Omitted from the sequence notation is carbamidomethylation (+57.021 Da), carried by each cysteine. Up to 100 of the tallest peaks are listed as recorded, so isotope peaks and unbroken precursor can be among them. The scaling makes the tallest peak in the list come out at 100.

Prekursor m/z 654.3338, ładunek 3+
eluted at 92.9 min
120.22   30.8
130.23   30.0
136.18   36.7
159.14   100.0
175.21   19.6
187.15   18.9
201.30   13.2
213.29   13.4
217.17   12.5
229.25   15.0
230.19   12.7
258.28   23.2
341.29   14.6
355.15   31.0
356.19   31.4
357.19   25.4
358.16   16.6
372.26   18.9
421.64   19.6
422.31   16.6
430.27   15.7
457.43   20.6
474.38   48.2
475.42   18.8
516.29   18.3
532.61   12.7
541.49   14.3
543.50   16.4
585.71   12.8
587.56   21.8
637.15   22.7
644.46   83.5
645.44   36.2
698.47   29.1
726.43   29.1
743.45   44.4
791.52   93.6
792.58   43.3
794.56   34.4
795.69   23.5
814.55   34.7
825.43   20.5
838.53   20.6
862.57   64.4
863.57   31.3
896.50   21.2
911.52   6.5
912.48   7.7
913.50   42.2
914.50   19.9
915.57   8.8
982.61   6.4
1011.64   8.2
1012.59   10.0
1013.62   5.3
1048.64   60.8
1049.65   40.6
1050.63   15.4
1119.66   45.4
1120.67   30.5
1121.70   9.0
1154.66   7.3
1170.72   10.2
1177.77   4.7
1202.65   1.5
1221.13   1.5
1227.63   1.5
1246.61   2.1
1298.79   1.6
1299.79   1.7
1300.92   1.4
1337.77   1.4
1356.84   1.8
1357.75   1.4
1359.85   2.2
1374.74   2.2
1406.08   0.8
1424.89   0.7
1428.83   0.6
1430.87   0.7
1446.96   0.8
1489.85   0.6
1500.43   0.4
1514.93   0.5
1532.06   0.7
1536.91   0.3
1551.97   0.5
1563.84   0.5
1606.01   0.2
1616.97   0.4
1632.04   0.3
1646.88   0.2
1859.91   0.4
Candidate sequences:
1) QSGLENNVAWAFGLGLER (0.99)
PTMs: none
Theoretical neutral mass: 1959.9803 Da
Error: -0.4 ppm
Bond coverage: 10 of 17
Residues the ladder does not order: Q1-E5, G15-E17
Matched peaks:
m/z 175.21: y1
m/z 474.38: y4
m/z 587.56: y5
m/z 644.46: y6
m/z 791.52: y7
m/z 862.57: y8
m/z 1048.64: y9
m/z 1119.66: y10
m/z 258.28: b5++
m/z 743.45: b7
m/z 372.26: b7++
m/z 913.50: b9
m/z 457.43: b9++
m/z 1170.72: b11
m/z 585.71: b11++
m/z 1374.74: b13
m/z 726.43: b7-NH3
m/z 825.43: b8-NH3
m/z 896.50: b9-NH3
m/z 541.49: b10-H2O++
m/z 120.22: immonium F
m/z 159.14: immonium W
m/z 475.42: y4 isotope
m/z 645.44: y6 isotope
m/z 792.58: y7 isotope
m/z 863.57: y8 isotope
m/z 914.50: b9 isotope
m/z 1049.65: y9 isotope
m/z 1120.67: y10 isotope

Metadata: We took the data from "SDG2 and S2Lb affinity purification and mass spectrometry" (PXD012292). The sample analysed here came from Arabidopsis thaliana. Affinity purification-mass spectrometry was used to identify proteins interacting with the Arabidopsis histone H3K4 methyltransferase SDG2 and the COMPASS-like subunit S2Lb. Immunoprecipitates from myc-SDG2 and S2Lb-GFP expressing seedlings were compared with wild-type seedling controls across biological replicates. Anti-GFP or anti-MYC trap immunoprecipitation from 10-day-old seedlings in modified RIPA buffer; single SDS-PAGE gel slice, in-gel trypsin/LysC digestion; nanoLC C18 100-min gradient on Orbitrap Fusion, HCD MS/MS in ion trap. Conditions of this sample: material: seedlings; time: 10 days old. The enzyme used for digestion was trypsin. The data come from Orbitrap Fusion. Expect fragment mass errors of up to 0.5 m/z.